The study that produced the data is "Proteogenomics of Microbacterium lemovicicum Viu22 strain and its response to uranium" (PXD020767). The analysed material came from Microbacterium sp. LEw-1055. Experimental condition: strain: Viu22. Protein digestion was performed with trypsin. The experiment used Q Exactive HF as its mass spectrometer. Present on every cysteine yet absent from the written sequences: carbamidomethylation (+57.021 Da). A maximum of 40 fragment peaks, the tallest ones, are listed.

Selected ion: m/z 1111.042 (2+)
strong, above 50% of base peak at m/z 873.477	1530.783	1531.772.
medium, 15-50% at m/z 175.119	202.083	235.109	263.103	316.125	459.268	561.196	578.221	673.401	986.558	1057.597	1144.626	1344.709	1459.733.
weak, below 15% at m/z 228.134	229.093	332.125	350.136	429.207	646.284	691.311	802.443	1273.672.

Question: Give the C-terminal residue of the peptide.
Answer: Arginine, i.e. R.

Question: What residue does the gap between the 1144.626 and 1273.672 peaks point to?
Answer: Observed difference: 129.046. Matching residue: glutamate (E). Residue mass: 129.043.

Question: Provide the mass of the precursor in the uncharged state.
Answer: The m/z less the proton mass (1.00728), all multiplied by 2, is 2220.069 Da.

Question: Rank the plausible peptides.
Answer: DFSNNIADAESAIAETIGNLR, probability 0.99

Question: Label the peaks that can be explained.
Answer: 175.119 (y(1)), 202.083 (int(SN)), 228.134 (int(NI)), 229.093 (int(NN)), 235.109 (a(2)), 263.103 (b(2)), 316.125 (int(SNN)), 332.125 (b(3)-H2O), 350.136 (b(3)), 429.207 (int(SNNI)), 459.268 (y(4)), 561.196 (b(5)-NH3), 578.221 (b(5)), 673.401 (y(6)), 691.311 (b(6)), 802.443 (y(7)), 873.477 (y(8)), 986.558 (y(9)), 1057.597 (y(10)), 1144.626 (y(11)), 1273.672 (y(12)), 1344.709 (y(13)), 1459.733 (y(14)), 1530.783 (y(15))

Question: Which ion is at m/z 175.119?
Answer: The annotation at m/z 175.119 is y(1), which stands for the last residue (R), charge 1+.

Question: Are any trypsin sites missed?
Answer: No missed sites.

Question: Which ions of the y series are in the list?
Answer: y1, y4, y6, y7, y8, y9, y10, y11, y12, y13, y14 and y15.